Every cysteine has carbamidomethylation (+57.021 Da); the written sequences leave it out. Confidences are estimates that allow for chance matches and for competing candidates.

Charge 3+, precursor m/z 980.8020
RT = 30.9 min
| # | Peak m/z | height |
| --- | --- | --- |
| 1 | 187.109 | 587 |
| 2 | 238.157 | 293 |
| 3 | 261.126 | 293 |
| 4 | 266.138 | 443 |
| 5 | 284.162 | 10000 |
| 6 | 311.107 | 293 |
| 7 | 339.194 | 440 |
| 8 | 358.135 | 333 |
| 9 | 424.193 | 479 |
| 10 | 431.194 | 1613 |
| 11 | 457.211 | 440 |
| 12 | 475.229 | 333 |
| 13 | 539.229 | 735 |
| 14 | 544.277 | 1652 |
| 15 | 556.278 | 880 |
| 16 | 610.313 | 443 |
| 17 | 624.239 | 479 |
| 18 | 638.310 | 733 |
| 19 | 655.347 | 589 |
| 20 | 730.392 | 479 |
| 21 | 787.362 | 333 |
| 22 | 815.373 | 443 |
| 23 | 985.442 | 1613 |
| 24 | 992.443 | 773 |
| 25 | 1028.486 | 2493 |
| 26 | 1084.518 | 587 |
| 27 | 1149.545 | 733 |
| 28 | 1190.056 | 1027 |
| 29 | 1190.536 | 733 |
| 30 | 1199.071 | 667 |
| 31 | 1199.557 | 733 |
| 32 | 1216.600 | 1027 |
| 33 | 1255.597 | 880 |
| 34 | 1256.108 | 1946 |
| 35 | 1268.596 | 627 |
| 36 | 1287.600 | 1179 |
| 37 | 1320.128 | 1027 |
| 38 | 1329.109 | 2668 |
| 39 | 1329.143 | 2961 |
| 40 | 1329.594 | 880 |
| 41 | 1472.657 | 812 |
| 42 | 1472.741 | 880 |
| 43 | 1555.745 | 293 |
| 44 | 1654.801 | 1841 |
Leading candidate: VGNADVVCGGVSTANATVYM[Oxidation]IDSVLM[Oxidation]PPA
Assignment confidence: 90%
Runners-up: none in contention
Modified residues: oxidation on M20 and oxidation on M26
Chemical formula: C124H202N32O44S3
Calculated monoisotopic mass: 2939.3715 Da
Error: +4.3 ppm
Intensity explained: 55%
Backbone bonds with an ion: 13 of 28
Neutral mass: 2939.384 Da
Order not fixed by the main ion series: V1-D5, G9-V11, S12-A14, N15-A16, T17-V18, Y19-D22, S23-V24, P28-A29
Ion assignments: y3 at 284.16 | b11 at 1028.49 | b18-H2O at 1654.80 | y5 at 544.28 | y4 at 431.19 | b14 at 1287.60 | b6 at 556.28 | b16 at 1472.66 | b7-NH3 at 638.31 | b13-NH3 at 1199.56 | y11 at 1268.60 | b7 at 655.35 | y2 at 187.11 | y7 at 730.39 | YM[Oxidation]I internal at 424.19 | b8 at 815.37 | b5 at 457.21 | GNAD internal at 358.14 | M[Oxidation]I internal at 261.13 | YM[Oxidation] internal at 311.11 | b17-H2O at 1555.75

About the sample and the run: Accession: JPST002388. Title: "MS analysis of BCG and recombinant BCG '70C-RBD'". Recorded for this sample: organism: Mycobacterium bovis BCG; medium: Sauton medium; extract: SDS-PAGE gel band, in-gel trypsin digest. The proteins were cleaved with trypsin. Data acquired on TripleTOF 5600.